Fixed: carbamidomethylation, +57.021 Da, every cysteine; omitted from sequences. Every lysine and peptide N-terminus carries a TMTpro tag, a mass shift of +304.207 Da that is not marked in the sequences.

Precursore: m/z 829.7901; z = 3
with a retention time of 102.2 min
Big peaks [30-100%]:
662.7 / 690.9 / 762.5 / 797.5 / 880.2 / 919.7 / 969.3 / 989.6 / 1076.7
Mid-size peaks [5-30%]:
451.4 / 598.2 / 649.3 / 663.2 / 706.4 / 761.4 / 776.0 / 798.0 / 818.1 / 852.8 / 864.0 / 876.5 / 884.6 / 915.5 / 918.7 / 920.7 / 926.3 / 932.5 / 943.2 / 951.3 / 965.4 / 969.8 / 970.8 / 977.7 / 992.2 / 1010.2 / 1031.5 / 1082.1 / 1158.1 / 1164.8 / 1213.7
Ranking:
#1 LACLIGVEGGHSLDSSLSVLR | 0.99
Mods: only the fixed ones
Calculated mass: 2486.3487 Da
Explained intensity: 41%
Measured neutral mass: 2486.348 Da
Residues the ladder does not order: A2-C3, I5-G6, E8-G10, L17-R21
Peak labels: 649.3 -> b3, 690.9 -> y20^3, 706.4 -> b11^2, 761.4 -> y7, 762.5 -> b4, 797.5 -> b13-H2O^2, 876.5 -> y8, 932.5 -> b6, 951.3 -> b16^2, 989.6 -> y9, 1031.5 -> b7, 1076.7 -> y10, 1213.7 -> y11

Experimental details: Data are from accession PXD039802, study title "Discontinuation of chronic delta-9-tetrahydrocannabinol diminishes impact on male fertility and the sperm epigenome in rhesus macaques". Species: Macaca mulatta. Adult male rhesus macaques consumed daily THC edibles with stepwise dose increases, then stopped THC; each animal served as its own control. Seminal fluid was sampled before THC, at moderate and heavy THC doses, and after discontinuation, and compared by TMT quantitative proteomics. Sample conditions: run type: fraction series; material: seminal fluid; mixed conditions: pre-THC, moderate THC, heavy THC and post-discontinuation samples plus pooled reference. Peptides were produced with trypsin as the protease. Acquired on Orbitrap Fusion. Low-resolution MS/MS; allow 0.5 m/z on fragment masses.